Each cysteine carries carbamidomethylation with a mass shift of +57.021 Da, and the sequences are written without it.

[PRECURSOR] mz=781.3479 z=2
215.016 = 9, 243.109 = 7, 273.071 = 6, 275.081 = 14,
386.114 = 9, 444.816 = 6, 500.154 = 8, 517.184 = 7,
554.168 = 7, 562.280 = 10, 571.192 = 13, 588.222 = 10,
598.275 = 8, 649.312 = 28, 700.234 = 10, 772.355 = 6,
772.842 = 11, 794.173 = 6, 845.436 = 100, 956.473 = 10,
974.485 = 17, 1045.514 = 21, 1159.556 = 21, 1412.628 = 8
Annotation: 562.280 -> y5+ | 649.312 -> y6+ +S | 845.436 -> y8+ +PV | 974.485 -> y9+ +E | 1045.514 -> y10+ +A | 1159.556 -> y11+ +N | 275.081 -> b2+ +CN | 517.184 -> b4+ +QN | 588.222 -> b5+ +A | 956.473 -> y9-H2O+ | 386.114 -> b3-NH3+ | 500.154 -> b4-NH3+ | 571.192 -> b5-NH3+ | 700.234 -> b6-NH3+ | 772.355 -> prec-H2O++ | 772.842 -> prec-NH3++ | 243.109 -> int. NQ
Sequence: CNQNAEPVSGQETK [99%]
Chemical formula: C61H100N20O26S; Calculated monoisotopic mass: 1560.6838 Da; Backbone bonds with an ion: 7 of 13; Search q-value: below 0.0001; Precursor neutral mass: 1560.681 Da; Residues whose order the peaks leave open: C1-N2, P7-V8, G10-K14

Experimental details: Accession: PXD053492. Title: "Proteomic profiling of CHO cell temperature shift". Sample species: Cricetulus griseus. Sample details: strain: CHO-K1 (monoclonal antibody producing); material: cells; medium: SFM-II; treatment: 37 °C (no shift). The sample was digested using trypsin. MS instrument: Orbitrap Eclipse | fragmentation: HCD.